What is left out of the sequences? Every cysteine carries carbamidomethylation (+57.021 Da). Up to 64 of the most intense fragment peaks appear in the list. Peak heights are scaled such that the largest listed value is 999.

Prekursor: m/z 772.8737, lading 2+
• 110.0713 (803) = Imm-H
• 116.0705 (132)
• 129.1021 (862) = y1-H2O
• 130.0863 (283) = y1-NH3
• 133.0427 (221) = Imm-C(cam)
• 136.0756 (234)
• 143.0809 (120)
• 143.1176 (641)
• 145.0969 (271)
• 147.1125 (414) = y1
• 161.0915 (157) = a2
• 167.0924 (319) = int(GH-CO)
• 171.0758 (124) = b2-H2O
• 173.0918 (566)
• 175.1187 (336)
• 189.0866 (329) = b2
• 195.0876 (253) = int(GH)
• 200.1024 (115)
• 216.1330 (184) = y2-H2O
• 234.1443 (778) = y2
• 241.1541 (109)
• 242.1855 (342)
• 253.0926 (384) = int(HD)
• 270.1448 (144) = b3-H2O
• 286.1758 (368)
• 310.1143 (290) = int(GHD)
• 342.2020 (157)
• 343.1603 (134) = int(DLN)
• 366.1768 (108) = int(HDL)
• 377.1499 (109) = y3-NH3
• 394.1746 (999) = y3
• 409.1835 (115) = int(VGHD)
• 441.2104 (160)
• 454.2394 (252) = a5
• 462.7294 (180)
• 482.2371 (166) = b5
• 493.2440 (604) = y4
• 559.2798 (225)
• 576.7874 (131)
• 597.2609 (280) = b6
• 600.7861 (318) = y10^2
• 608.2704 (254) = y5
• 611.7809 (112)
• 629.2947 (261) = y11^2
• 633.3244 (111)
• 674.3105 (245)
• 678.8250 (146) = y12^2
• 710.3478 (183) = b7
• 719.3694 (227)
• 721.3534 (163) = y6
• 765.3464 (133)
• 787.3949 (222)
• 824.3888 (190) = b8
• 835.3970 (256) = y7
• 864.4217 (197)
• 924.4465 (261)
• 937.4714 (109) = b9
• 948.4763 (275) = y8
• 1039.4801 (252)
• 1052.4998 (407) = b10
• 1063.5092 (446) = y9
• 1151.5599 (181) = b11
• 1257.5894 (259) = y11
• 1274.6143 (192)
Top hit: STVGHDLNLDVCSK
Confidence in the match: 0.99
Close rivals: n/a
Mods: only the fixed ones; Monoisotopic mass: 1543.7301 Da; Error: +1.8 ppm; Intensity explained: 66%; Bond coverage: 12 of 13; Protein match: Large ribosomal subunit protein bL31 (rpmE, P0A7N0); Organism: Escherichia coli

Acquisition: The biological source of the sample is Escherichia coli. Proteolysis was carried out with trypsin. How were the spectra acquired? On Q Exactive, using HCD.